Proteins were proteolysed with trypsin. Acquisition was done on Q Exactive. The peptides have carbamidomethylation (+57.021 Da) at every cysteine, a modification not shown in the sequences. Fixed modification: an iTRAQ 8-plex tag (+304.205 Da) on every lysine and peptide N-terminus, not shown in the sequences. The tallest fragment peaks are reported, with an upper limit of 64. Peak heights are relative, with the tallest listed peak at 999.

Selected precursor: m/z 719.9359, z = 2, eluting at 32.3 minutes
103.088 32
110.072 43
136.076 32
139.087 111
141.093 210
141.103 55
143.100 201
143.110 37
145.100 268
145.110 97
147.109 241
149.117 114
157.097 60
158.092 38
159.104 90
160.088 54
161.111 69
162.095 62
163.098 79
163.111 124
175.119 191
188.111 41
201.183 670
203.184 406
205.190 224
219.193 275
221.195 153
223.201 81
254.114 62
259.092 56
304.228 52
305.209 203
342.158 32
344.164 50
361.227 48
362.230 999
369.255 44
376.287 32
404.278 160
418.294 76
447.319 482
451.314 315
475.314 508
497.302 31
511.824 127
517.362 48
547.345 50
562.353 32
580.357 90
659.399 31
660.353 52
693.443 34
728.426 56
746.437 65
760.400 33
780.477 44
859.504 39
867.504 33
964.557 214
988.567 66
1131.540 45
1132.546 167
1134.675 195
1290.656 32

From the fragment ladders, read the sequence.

For precursor m/z 719.9359 and charge 2+: neutral mass 1437.857 Da.

y series, C-terminal residue first, counted from water plus a proton (19.018):
y1 451.314: +432.296 = K(+304.21)
y2 580.357: +129.043 = E
y3 693.443: +113.086 = L/I
y4 780.477: +87.034 = S
y5 867.504: +87.027 = S
y6 964.557: +97.053 = P
Gap between the last y ion and the whole peptide (MH+): 474.31 = possibly A + V, or G + L/I, after taking off the terminal +304.21 (order not shown)

Here is the b series, read from the N-terminus and starting from a proton (1.007):
b1 362.230: +361.223 = G with the terminal +304.21
b2 475.314: +113.084 = L/I
b4 659.399: +184.085 = possibly P + S (order not shown)
b5 746.437: +87.038 = S
b6 859.504: +113.067 = L/I
(MH+ - H2O) less the final b ion: 561.35 = possibly E + K(+304.21) (order not shown)

GLPSSIEK is the matched peptide, and its calculated mass is 1437.865 Da. The masses do not tell L from I, so that choice is not read from the ladders.

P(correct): 0.99
Marked peaks: tag ion at 305.209, b1 at 362.230, a2 at 447.319, y1 at 451.314, b2 at 475.314, y2-18 at 562.353, y2 at 580.357, b4 at 659.399, y3 at 693.443, b5-18 at 728.426, b5 at 746.437, y4 at 780.477, b6 at 859.504, y5 at 867.504, y6 at 964.557, b7 at 988.567